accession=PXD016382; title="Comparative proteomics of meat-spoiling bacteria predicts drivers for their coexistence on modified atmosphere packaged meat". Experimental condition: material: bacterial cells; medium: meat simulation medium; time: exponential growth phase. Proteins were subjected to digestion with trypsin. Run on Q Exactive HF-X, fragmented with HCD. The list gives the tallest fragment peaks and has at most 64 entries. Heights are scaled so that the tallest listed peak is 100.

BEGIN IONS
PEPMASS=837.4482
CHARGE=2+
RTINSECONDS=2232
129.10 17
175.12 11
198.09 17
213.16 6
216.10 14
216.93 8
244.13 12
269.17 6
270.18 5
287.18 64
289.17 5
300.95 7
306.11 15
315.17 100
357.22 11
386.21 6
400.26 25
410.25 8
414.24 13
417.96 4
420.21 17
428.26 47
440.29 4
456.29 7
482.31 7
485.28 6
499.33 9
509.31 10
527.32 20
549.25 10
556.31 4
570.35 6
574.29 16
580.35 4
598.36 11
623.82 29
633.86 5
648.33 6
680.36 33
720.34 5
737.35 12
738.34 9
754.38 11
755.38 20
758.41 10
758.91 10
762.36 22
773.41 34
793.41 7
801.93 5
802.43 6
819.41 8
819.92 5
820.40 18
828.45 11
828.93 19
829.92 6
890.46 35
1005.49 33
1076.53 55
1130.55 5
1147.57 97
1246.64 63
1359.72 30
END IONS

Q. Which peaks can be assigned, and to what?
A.
b4	315.17
y10	1147.57
a4	287.18
y11	1246.64
y9	1076.53
b5	428.26
y7	890.46
y12^2+	680.36
y8	1005.49
y12	1359.72
y11^2+	623.82
a5	400.26
y6	762.36
b6	527.32
prec-NH3^2+	828.93
y3	420.21
b3-H2O	198.09
y10^2+	574.29
b3	216.10
internal-DK	244.13
prec-H2O^2+	828.45
y1	175.12
b7	598.36
internal-SGVI	357.22
y14^2+ iso1	758.91
y4	549.25
y14^2+	758.41
b6-H2O	509.31
a6	499.33
b5-H2O	410.25
y15-NH3^2+	793.41
internal-VI	213.16
y5	648.33
y15^2+ iso1	802.43
internal-AADK	386.21
y15^2+	801.93
internal-GVI	270.18
y2	289.17
b7-H2O	580.35

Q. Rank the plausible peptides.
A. ASGVIVAADKNVEMNR, almost certain, 99%

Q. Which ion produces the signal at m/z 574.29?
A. Ion y10^2+ is the peak at m/z 574.29: the last 10 residues (AADKNVEMNR), charge 2+.

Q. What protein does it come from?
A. Fructose-specific PTS transporter subunit EIIC (MX635_06115, A0AAW8R9E6, Carnobacterium divergens), residues 229 to 244; it is shared, with other genes numbering 1.

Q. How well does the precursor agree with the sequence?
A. The error is +15.0 ppm relative to the theoretical m/z of 837.4356.

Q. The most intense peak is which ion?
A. m/z 315.17 is identified as b4, representing the first 4 residues (ASGV), charge 1+.